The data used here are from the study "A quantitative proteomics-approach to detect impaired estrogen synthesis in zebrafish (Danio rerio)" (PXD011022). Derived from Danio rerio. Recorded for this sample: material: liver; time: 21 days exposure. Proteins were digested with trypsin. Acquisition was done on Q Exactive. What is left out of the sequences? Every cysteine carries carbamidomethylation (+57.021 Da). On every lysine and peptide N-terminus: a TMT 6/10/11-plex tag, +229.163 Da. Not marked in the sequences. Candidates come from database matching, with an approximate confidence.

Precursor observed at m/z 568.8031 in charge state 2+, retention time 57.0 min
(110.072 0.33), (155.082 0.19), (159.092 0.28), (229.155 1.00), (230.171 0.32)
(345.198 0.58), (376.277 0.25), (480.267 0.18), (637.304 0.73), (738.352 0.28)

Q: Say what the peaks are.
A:
229.16 y2
345.20 b1
637.30 b3
738.35 b4
480.27 a2
155.08 internal GP
230.17 intact tag

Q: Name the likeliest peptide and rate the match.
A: DYETLGPL (confidence 99%)

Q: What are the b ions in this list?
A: b1, b3 and b4.